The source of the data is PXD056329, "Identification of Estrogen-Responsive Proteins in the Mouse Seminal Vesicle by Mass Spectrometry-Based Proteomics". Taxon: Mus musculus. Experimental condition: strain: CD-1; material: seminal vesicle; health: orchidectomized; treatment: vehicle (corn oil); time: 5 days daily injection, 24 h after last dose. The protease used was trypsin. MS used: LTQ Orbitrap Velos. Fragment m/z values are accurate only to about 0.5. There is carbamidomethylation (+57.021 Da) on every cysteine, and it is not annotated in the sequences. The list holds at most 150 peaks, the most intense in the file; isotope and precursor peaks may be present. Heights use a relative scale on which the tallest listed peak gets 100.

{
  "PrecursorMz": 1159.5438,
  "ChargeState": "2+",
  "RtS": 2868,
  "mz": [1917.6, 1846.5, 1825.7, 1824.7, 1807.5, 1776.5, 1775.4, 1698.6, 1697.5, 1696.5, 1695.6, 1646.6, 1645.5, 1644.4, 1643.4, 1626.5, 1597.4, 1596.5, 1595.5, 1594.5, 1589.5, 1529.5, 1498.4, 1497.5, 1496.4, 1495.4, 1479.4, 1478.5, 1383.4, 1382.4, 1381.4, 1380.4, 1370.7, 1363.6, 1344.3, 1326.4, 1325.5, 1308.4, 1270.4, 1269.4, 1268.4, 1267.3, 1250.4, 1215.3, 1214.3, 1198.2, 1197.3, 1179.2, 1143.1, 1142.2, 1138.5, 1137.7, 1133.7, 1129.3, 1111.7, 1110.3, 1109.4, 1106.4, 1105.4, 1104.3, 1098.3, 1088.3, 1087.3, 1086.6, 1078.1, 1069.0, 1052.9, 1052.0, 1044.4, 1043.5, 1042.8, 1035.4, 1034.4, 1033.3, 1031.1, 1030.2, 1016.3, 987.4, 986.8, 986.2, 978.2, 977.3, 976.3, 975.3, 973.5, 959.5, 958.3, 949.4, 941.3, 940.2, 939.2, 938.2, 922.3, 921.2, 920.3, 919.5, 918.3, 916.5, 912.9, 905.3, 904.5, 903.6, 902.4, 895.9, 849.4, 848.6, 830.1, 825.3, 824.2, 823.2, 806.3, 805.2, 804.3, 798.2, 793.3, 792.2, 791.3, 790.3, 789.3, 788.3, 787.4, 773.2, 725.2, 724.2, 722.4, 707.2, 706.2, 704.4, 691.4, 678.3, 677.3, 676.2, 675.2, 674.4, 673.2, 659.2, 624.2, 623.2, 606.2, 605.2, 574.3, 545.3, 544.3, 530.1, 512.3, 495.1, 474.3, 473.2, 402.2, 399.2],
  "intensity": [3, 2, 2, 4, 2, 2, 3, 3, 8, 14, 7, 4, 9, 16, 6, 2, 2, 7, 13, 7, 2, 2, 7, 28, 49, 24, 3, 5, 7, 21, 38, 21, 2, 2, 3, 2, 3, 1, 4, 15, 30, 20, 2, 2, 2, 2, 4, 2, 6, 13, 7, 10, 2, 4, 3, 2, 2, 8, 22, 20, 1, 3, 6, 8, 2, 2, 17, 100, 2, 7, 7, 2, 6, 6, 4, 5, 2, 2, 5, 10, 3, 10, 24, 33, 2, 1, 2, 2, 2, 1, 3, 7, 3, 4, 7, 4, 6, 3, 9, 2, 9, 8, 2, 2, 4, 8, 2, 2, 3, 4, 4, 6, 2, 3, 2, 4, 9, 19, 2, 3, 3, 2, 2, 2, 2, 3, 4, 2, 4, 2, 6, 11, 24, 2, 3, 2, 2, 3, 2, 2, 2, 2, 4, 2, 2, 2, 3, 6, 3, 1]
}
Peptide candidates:
* TDMFQTVDLYEGKDMAAVQR: 99%
PTMs: none | Monoisotopic mass: 2317.0719 Da | Precursor error: +0.5 ppm | Intensity explained: 43% | Taxon: Mus musculus | Measured neutral mass: 2317.073 Da | Stretches of unproven order: T1-D2, V18-R20
Peak annotations: 402.2 (y3), 473.2 (y4), 474.3 (y4+i), 544.3 (y5), 545.3 (y5+i), 605.2 (b5-H2O), 623.2 (b5), 675.2 (y6), 676.2 (y6+i), 706.2 (b6-H2O), 724.2 (b6), 790.3 (y7), 791.3 (y7+i), 805.2 (b7-H2O), 823.2 (b7), 848.6 (y15^2), 912.9 (y16^2), 918.3 (y8), 919.5 (y8+i), 920.3 (b8-H2O), 938.2 (b8), 939.2 (b8+i), 975.3 (y9), 976.3 (y9+i), 986.2 (y17^2), 1033.3 (b9-H2O), 1034.4 (b9-NH3), 1035.4 (b9-NH3+i), 1052.0 (y18^2), 1087.3 (y10-NH3), 1088.3 (y10-NH3+i), 1104.3 (y10), 1197.3 (b10-NH3), 1198.2 (b10-NH3+i), 1267.3 (y11), 1325.5 (b11-H2O), 1380.4 (y12), 1478.5 (y13-NH3), 1479.4 (y13-NH3+i), 1495.4 (y13), 1643.4 (b14), 1695.6 (y15)